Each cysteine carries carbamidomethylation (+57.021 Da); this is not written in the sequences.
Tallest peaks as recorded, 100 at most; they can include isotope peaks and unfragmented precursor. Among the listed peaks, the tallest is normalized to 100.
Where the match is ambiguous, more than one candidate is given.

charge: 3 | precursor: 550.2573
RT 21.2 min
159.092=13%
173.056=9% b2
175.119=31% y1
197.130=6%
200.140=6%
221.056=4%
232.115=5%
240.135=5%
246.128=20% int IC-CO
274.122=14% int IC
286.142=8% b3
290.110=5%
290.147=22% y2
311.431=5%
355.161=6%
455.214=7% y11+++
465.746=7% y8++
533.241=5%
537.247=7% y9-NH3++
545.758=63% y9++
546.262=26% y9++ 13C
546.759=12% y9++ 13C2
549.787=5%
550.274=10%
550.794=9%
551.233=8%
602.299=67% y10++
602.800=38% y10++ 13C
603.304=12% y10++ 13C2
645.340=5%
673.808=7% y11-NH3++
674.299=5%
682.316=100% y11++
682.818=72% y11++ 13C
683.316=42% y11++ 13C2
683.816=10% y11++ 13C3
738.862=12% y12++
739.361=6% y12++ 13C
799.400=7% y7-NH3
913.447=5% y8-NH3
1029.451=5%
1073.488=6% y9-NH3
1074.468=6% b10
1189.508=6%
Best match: GDICICNAAVREDR
Reliability: near certain, 99%
Modifications: only the fixed ones
Elemental formula: C64H109N23O24S2
Monoisotopic mass: 1647.7457 Da
Matched intensity: 84%
Backbone bonds with an ion: 8 of 13
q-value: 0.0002
Precursor neutral mass: 1647.750 Da
Order not fixed by the main ion series: G1-D2, N7-V10, R11-E12

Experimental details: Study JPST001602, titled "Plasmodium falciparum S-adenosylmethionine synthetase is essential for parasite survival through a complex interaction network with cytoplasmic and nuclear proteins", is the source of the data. Recorded for this sample: organism: Plasmodium falciparum; strain: NF54; extract: streptavidin pull-down of biotinylated proteins; method: nanoLC-MS/MS Orbitrap Exploris 480 DDA positive mode. Protease used: trypsin. Fragmentation type: HCD.